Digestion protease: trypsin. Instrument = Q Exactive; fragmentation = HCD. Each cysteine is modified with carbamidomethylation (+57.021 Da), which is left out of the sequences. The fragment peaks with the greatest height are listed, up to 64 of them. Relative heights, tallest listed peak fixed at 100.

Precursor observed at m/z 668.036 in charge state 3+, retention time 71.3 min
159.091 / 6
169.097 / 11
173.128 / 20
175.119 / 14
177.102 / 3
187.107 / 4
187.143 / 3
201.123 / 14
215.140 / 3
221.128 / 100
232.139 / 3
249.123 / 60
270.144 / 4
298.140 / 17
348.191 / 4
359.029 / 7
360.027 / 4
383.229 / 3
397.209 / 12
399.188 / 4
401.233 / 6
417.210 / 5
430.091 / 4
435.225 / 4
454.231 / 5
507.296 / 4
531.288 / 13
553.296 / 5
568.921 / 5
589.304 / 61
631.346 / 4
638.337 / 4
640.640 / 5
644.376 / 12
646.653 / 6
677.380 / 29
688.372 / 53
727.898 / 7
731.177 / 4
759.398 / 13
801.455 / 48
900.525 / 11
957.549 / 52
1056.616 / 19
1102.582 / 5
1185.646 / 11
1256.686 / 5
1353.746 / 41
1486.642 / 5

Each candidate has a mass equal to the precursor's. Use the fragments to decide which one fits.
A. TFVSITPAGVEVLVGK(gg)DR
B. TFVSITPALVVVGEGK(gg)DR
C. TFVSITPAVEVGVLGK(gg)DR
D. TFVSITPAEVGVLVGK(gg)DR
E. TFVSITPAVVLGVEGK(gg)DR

Answer: D

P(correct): 0.99
Fragment ions:
* 221.128 = a2
* 589.304 = y4
* 249.123 = b2
* 688.372 = y5
* 957.549 = y8
* 801.455 = y6
* 1353.746 = y12
* 677.380 = y12^2+
* 173.128 = int(SI-CO)
* 1056.616 = y9
* 298.140 = int(PAE)
* 175.119 = y1
* 201.123 = int(SI)
* 397.209 = int(PAEV)
* 900.525 = y7
* 169.097 = int(PA)
* 1185.646 = y10
* 727.898 = y13^2+
* 401.233 = y6^2+
* 454.231 = int(PAEVG)
* 417.210 = b4-H2O
* 553.296 = int(PAEVGV)
* 1256.686 = y11
* 1102.582 = b11
* 435.225 = b4
* 348.191 = b3
* 187.107 = int(VS)
* 399.188 = int(TPAE)
* 270.144 = int(TPA)
* 631.346 = b6-H2O
* 215.140 = int(IT)
* 383.229 = int(ITPA)
* 187.143 = int(IT-CO)